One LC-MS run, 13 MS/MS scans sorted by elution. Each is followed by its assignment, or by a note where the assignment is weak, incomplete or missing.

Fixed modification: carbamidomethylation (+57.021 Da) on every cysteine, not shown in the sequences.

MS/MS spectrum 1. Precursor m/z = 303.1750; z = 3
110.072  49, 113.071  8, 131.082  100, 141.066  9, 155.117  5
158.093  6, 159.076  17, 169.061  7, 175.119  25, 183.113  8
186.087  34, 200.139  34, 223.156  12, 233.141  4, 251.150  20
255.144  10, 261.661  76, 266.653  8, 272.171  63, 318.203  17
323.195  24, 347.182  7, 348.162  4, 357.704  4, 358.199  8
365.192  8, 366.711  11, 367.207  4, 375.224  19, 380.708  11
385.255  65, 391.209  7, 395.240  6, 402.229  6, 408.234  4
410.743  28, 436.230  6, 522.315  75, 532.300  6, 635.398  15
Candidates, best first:
#1 SANLHLPR - 99%
Calculated mass: 906.5035 Da
Residues whose order the peaks leave open: none
Assigned peaks: 110.072 -> H immonium; 131.082 -> a2; 141.066 -> b2-H2O; 158.093 -> y1-NH3; 159.076 -> b2; 175.119 -> y1; 186.087 -> internal-AN; 223.156 -> internal-LH-CO; 251.150 -> internal-LH; 255.144 -> y2-NH3; 261.661 -> y4++; 272.171 -> y2; 318.203 -> y5++; 358.199 -> b7-H2O++; 365.192 -> internal-NLH; 366.711 -> y6-NH3++; 367.207 -> b7++; 375.224 -> y6++; 385.255 -> y3; 402.229 -> y7-NH3++; 410.743 -> y7++; 436.230 -> internal-ANLH; 522.315 -> y4; 635.398 -> y5

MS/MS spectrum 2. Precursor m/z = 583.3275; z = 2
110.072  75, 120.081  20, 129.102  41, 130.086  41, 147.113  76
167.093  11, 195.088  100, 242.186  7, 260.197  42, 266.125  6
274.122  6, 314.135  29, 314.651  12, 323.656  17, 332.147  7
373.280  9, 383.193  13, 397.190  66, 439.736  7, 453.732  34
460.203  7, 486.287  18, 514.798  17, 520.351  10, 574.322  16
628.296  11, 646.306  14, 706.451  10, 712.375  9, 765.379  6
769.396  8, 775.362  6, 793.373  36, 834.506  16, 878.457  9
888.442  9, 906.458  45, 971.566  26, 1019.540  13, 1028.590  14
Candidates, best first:
#1 HGHQSVFLIK - 99%
Calculated mass: 1164.6404 Da
Residues whose order the peaks leave open: none
Assigned peaks: 110.072 -> H immonium; 120.081 -> F immonium; 129.102 -> y1-H2O; 130.086 -> y1-NH3; 147.113 -> y1; 167.093 -> a2; 195.088 -> b2; 242.186 -> y2-H2O; 260.197 -> y2; 266.125 -> internal-HQ; 274.122 -> b5++; 314.135 -> b3-H2O; 314.651 -> b6-H2O++; 323.656 -> b6++; 332.147 -> b3; 373.280 -> y3; 397.190 -> b7++; 453.732 -> b8++; 460.203 -> b4; 486.287 -> y8++; 514.798 -> y9++; 520.351 -> y4; 574.322 -> precursor-H2O++; 628.296 -> b6-H2O; 646.306 -> b6; 706.451 -> y6; 765.379 -> a7; 775.362 -> b7-H2O; 793.373 -> b7; 834.506 -> y7; 878.457 -> a8; 888.442 -> b8-H2O; 906.458 -> b8; 971.566 -> y8; 1019.540 -> b9; 1028.590 -> y9

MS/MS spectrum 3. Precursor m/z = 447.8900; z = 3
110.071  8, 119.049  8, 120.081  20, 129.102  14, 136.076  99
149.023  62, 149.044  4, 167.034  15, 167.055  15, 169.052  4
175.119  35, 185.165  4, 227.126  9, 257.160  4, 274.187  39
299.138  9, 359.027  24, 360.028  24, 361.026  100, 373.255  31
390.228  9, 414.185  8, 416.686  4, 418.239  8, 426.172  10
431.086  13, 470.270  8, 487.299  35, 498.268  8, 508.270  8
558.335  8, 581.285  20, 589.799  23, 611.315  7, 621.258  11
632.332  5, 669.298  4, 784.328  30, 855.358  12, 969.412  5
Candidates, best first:
#1 YYRADDANVVR - 99%
Calculated mass: 1340.6473 Da
Residues whose order the peaks leave open: R3-D5
Assigned peaks: 136.076 -> Y immonium; 175.119 -> y1; 257.160 -> y2-NH3; 274.187 -> y2; 299.138 -> a2; 373.255 -> y3; 470.270 -> y4-NH3; 487.299 -> y4; 508.270 -> y9++; 558.335 -> y5; 581.285 -> y10-NH3++; 589.799 -> y10++; 669.298 -> b5; 784.328 -> b6; 855.358 -> b7; 969.412 -> b8

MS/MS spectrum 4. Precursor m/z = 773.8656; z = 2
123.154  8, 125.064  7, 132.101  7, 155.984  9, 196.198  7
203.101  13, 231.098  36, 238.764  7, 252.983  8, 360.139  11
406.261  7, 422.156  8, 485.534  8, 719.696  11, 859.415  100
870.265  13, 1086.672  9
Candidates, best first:
#1 TEESLQPEEQASAK - 60%
Assigned peaks: 203.101 -> a2; 231.098 -> b2; 360.139 -> b3; 859.415 -> y8

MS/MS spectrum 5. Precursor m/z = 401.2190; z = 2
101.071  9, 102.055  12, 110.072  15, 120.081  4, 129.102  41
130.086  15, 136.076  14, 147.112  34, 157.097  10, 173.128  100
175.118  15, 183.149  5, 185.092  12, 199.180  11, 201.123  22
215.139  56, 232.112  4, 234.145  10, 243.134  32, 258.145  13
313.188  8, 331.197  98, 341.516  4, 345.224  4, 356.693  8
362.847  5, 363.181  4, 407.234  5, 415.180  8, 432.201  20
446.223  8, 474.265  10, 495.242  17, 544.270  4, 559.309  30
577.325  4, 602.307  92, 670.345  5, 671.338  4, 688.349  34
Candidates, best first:
#1 IELDPSK - 90%
Calculated mass: 800.4280 Da
Residues whose order the peaks leave open: none
Assigned peaks: 102.055 -> E immonium; 129.102 -> y1-H2O; 130.086 -> y1-NH3; 147.112 -> y1; 157.097 -> internal-PS-CO; 185.092 -> internal-PS; 215.139 -> a2; 234.145 -> y2; 243.134 -> b2; 313.188 -> y3-H2O; 331.197 -> y3; 446.223 -> y4; 559.309 -> y5; 670.345 -> y6-H2O; 688.349 -> y6

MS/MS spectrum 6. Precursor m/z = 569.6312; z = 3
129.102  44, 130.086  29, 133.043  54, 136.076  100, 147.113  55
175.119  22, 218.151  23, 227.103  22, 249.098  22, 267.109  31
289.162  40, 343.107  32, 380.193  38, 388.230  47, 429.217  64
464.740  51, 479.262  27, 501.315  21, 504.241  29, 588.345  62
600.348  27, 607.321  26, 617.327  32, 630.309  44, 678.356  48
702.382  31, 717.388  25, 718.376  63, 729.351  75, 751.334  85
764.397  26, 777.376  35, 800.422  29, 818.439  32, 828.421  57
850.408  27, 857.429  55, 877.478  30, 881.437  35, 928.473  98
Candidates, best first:
#1 EHLVQATPENLQEAK - 99%
Calculated mass: 1705.8635 Da
Residues whose order the peaks leave open: E1-H2, P8-E9, N10-E13
Assigned peaks: 129.102 -> y1-H2O; 130.086 -> y1-NH3; 147.113 -> y1; 218.151 -> y2; 249.098 -> b2-H2O; 267.109 -> b2; 380.193 -> b3; 464.740 -> y8++; 479.262 -> b4; 607.321 -> b5; 678.356 -> b6; 702.382 -> y6; 928.473 -> y8
Likely also present: LRTEGDGVYTLNNEK, charge 3, m/z 570.29; its peaks: 504.241 -> y4; 617.327 -> y5; 718.376 -> y6; 729.351 -> b7; 828.421 -> b8; 881.437 -> y7

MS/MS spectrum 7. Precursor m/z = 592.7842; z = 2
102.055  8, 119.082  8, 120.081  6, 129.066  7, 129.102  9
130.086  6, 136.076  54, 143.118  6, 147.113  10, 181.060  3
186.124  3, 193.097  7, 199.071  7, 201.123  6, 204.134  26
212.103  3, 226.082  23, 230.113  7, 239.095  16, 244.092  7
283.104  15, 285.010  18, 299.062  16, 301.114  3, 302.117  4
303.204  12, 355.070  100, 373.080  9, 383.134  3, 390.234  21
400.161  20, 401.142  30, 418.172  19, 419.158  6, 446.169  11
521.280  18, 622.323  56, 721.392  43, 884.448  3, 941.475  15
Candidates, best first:
#1 ENGYVTMSVGK - 99%
Calculated mass: 1183.5543 Da
Residues whose order the peaks leave open: E1-N2
Assigned peaks: 102.055 -> a1; 129.102 -> y1-H2O; 130.086 -> y1-NH3; 136.076 -> Y immonium; 147.113 -> y1; 186.124 -> y2-H2O; 201.123 -> internal-VT; 204.134 -> y2; 226.082 -> b2-H2O; 244.092 -> b2; 283.104 -> b3-H2O; 301.114 -> b3; 303.204 -> y3; 390.234 -> y4; 446.169 -> b4-H2O; 521.280 -> y5; 622.323 -> y6; 721.392 -> y7; 884.448 -> y8; 941.475 -> y9

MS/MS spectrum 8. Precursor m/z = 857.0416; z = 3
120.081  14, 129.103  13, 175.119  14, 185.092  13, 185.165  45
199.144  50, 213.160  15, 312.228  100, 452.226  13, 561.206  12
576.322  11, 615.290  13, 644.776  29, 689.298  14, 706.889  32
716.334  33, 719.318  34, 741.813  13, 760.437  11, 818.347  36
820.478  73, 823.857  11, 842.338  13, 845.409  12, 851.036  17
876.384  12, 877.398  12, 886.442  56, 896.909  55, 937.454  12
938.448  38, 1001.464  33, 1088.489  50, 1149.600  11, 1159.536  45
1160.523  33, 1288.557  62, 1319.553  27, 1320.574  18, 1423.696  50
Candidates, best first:
#1 DRCEKEPSFTCASDGLTYYNR - 99%
Calculated mass: 2568.1009 Da
Residues whose order the peaks leave open: D1-E4, P7-T10, G15-L16, Y19-N20
Assigned peaks: 120.081 -> F immonium; 175.119 -> y1; 452.226 -> y3; 561.206 -> b4; 615.290 -> y4; 689.298 -> b5; 716.334 -> y5; 818.347 -> b6; 842.338 -> b14++; 851.036 -> precursor-H2O+++; 876.384 -> y15++; 886.442 -> y7; 1001.464 -> y8; 1088.489 -> y9; 1159.536 -> y10; 1319.553 -> y11

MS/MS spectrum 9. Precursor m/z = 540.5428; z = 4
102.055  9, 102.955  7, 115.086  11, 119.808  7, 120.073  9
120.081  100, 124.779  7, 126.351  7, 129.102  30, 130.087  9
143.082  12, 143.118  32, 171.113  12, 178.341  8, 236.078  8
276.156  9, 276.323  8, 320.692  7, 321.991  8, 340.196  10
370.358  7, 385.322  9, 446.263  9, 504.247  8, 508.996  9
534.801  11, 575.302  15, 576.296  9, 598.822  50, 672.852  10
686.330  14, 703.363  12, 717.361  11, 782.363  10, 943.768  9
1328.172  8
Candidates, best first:
#1 LLNHHPLLEEFLQEGLEK - 90%
Calculated mass: 2158.1423 Da
Residues whose order the peaks leave open: L1-E10, F11-L12, G15-L16, E17-K18
Assigned peaks: 102.055 -> E immonium; 120.081 -> F immonium; 129.102 -> y1-H2O; 130.087 -> y1-NH3; 143.118 -> internal-GL-CO; 171.113 -> internal-GL; 276.156 -> y2; 446.263 -> y4; 575.302 -> y5; 598.822 -> b10++; 686.330 -> y6-NH3; 703.363 -> y6

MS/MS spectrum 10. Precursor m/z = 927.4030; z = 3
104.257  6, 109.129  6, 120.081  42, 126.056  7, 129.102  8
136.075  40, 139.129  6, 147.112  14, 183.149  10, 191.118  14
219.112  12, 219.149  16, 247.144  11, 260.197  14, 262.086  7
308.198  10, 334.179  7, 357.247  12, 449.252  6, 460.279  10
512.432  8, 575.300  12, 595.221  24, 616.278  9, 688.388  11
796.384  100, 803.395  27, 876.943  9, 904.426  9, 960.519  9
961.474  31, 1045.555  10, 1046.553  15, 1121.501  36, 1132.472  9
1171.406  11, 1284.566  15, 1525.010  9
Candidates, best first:
#1 FASNCCFTNSPPLYCGSEIDAELK - 90%
Calculated mass: 2779.1928 Da
Residues whose order the peaks leave open: F1-A2, S3-S10, P11-L13, G16-E18, A21-E22
Assigned peaks: 120.081 -> F immonium; 129.102 -> y1-H2O; 136.075 -> Y immonium; 147.112 -> y1; 191.118 -> a2; 219.112 -> b2; 260.197 -> y2; 308.198 -> internal-PPL; 460.279 -> y4; 575.300 -> y5; 688.388 -> y6; 796.384 -> y14++; 961.474 -> y9; 1121.501 -> y10; 1171.406 -> b10-H2O; 1284.566 -> y11

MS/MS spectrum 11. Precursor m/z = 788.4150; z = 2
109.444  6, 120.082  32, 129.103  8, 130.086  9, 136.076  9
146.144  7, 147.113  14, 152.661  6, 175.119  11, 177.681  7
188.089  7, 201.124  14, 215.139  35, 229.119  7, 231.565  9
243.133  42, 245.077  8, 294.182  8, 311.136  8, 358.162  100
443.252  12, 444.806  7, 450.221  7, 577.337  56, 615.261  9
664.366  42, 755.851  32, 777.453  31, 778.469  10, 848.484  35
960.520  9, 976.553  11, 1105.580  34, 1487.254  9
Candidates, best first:
#1 LEDIEQALSPSVFK - 99%
Calculated mass: 1574.8192 Da
Residues whose order the peaks leave open: L1-E2, P10-V12
Assigned peaks: 120.082 -> F immonium; 129.103 -> y1-H2O; 130.086 -> y1-NH3; 147.113 -> y1; 201.124 -> internal-LS; 215.139 -> a2; 229.119 -> internal-DI; 243.133 -> b2; 245.077 -> internal-ED; 294.182 -> y2; 358.162 -> b3; 577.337 -> y5; 664.366 -> y6; 777.453 -> y7; 848.484 -> y8; 976.553 -> y9; 1105.580 -> y10

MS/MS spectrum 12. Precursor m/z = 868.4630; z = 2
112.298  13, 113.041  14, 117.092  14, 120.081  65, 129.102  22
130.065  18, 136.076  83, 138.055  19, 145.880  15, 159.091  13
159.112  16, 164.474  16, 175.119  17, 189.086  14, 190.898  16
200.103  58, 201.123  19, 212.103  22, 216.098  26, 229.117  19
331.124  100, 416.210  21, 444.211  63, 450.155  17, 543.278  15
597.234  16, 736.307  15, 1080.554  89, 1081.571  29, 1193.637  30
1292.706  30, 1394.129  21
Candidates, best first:
#1 SQDIVISVENTVIYR - 90%
Calculated mass: 1734.9152 Da
Residues whose order the peaks leave open: S1-Q2, S7-Y14
Assigned peaks: 136.076 -> Y immonium; 175.119 -> y1; 201.123 -> internal-IS; 216.098 -> b2; 229.117 -> internal-DI; 331.124 -> b3; 416.210 -> a4; 444.211 -> b4; 543.278 -> b5; 1080.554 -> y9; 1193.637 -> y10; 1292.706 -> y11

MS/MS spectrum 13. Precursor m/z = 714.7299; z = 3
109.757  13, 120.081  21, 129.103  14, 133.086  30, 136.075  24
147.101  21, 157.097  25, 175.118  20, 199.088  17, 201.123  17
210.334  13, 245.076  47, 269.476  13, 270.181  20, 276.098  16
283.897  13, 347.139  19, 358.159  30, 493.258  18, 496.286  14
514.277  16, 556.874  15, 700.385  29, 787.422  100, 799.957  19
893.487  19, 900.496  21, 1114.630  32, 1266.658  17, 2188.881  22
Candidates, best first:
#1 VGLSGMAIADITLLSGFHALR - 90%
Calculated mass: 2141.1667 Da
Residues whose order the peaks leave open: V1-G2, G5-I11, T12-L13, G16-L20
Assigned peaks: 120.081 -> F immonium; 129.103 -> a2; 157.097 -> b2; 175.118 -> y1; 201.123 -> internal-LS; 270.181 -> b3; 276.098 -> internal-SGM; 347.139 -> internal-SGMA; 700.385 -> y6; 787.422 -> y7; 893.487 -> y17++; 900.496 -> y8; 1114.630 -> y10

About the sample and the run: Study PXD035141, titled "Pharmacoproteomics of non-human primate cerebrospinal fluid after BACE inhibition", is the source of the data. Source species: Macaca mulatta. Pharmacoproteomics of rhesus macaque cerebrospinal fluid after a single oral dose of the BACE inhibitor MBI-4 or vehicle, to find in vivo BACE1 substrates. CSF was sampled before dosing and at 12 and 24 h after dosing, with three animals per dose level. Conditions of this sample: material: cerebrospinal fluid. The proteins were cleaved with trypsin. Instrument: Q Exactive (fragmentation by HCD).